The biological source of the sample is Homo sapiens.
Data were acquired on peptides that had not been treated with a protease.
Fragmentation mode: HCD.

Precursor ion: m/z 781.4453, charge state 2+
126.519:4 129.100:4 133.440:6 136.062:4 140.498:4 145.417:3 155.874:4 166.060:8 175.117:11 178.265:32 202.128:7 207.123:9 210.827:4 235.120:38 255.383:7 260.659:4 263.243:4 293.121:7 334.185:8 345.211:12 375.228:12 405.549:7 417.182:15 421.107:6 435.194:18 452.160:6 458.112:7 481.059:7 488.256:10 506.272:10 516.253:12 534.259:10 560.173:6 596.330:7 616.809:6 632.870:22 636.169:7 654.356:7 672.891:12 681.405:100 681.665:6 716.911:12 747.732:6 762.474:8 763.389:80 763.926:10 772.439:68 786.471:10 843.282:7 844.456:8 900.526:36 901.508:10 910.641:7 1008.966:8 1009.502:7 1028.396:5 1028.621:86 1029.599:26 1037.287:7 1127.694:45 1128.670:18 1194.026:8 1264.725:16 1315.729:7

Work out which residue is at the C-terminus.
That is arginine (R).

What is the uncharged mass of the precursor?
1560.876 Da = 2 × (m/z − 1.00728).

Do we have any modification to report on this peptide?
Nope.

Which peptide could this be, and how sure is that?
EAPHVKNNAIISLR, confident

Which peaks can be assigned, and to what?
175.117 [y1]; 334.185 [internal PHV]; 375.228 [y3]; 417.182 [b4-H2O]; 435.194 [b4]; 516.253 [b5-H2O]; 534.259 [b5]; 632.870 [y11++]; 672.891 [y12-NH3++]; 681.405 [y12++]; 716.911 [y13++]; 772.439 [prec-H2O++]; 786.471 [y7]; 900.526 [y8]; 1028.621 [y9]; 1127.694 [y10]; 1264.725 [y11]

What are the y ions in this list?
y1, y3, y7, y8, y9, y10, y11, y12 and y13.

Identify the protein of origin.
Zinc transporter ZIP10 (SLC39A10, Q9ULF5), residues 312 to 325.